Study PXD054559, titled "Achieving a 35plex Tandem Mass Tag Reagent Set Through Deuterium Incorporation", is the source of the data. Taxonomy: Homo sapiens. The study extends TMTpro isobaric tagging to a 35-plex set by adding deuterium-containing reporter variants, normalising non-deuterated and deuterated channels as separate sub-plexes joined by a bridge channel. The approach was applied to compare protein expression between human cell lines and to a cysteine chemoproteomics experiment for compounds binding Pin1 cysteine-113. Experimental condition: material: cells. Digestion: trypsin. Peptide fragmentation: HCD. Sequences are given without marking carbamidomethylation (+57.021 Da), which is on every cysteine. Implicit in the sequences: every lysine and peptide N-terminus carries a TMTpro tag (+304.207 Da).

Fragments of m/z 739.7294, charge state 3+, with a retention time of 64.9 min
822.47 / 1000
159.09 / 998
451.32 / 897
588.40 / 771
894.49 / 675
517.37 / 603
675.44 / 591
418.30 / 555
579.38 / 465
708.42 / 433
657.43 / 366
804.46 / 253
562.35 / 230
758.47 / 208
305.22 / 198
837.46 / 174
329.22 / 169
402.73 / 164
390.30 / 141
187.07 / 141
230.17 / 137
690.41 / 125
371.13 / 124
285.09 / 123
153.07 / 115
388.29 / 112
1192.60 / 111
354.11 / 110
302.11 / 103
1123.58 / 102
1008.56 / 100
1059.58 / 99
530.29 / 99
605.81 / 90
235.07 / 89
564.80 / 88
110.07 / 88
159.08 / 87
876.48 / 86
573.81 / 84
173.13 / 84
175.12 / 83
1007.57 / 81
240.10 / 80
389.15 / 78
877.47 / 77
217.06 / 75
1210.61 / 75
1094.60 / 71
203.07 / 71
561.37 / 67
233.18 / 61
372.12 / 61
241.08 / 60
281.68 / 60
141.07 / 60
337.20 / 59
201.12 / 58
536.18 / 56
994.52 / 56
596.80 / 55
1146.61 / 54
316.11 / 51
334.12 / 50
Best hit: IVASM(ox)WDSLGEEQK [99%]
Formula: C85[13C]14H159N19[15N]4O31S; Theoretical neutral mass: 2216.1644 Da; Mass error: +0.9 ppm; Bonds covered: 13 of 13; Observed mass: 2216.166 Da
Fragment ions:
451.32,y1
579.38,y2
708.42,y3
837.46,y4
894.49,y5
1007.57,y6
1094.60,y7
418.30,b1
517.37,b2
588.40,b3
675.44,b4
822.47,b5
1008.56,b6
1123.58,b7
1210.61,b8
561.37,y2-H2O
562.35,y2-NH3
281.68,y2-NH3 2+
690.41,y3-H2O
876.48,y5-H2O
877.47,y5-NH3
596.80,y8-NH3 2+
657.43,b4-H2O
758.47,b5-CH4SO
804.46,b5-H2O
1059.58,b7-CH4SO
1146.61,b8-CH4SO
1192.60,b8-H2O
390.30,a1
141.07,internal AS-H2O
159.08,internal AS
173.13,internal SL-CO
187.07,internal GE
201.12,internal SL
203.07,internal DS
217.06,internal SM(ox)-H2O
235.07,internal SM(ox)
302.11,internal WD
316.11,internal GEE
334.12,internal M(ox)W
371.13,internal WDS-H2O
389.15,internal WDS
536.18,internal SM(ox)WD
159.09,W immonium
305.22,intact tag